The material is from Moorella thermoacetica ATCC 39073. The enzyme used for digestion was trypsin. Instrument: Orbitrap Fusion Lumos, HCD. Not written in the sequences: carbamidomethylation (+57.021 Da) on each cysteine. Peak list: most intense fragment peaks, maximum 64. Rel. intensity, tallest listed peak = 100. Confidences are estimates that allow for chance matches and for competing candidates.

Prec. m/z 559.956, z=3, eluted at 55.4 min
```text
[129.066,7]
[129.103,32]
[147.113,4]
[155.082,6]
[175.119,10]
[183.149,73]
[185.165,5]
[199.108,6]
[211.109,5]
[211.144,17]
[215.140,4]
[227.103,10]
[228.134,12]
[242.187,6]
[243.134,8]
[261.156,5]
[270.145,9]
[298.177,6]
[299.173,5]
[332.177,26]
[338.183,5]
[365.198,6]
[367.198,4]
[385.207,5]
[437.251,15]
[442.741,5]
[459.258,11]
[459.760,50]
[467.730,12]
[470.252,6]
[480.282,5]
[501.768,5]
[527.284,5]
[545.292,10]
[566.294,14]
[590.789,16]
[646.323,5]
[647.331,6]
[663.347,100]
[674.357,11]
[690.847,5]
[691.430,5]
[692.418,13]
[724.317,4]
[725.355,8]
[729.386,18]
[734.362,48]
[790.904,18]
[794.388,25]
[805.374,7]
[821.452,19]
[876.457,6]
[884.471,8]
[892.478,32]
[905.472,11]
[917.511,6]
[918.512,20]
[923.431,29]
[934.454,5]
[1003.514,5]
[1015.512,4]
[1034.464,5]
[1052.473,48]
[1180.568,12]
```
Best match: PISSLKEEMPEVYR
Confidence: near certain
Mods: none
Elemental formula: C74H120N18O24S
Explained intensity: 60%
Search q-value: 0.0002
Matched peaks:
y_1 +R: 175.119
y_2 +Y: 338.183
y_3 +V: 437.251
y_4 +E: 566.294
y_5 +P: 663.347
y_5²⁺: 332.177
y_6 +M: 794.388
y_7 +E: 923.431
y_8 +E: 1052.473
y_9 +K: 1180.568
y_9²⁺: 590.789
y_10²⁺ +L: 647.331
y_11²⁺ +S: 690.847
y_12²⁺ +S: 734.362
y_13²⁺ +I: 790.904
b_2 +PI: 211.144
b_3 +S: 298.177
b_4 +S: 385.207
b_8: 884.471
b_8²⁺: 442.741
b_9 +M: 1015.512
y_5-NH3: 646.323
y_8-H2O: 1034.464
y_12-H2O²⁺: 725.355
b_4-H2O: 367.198
b_5-H2O: 480.282
a_2: 183.149
internal-PE-CO: 199.108
internal-PE: 227.103
internal-LK: 242.187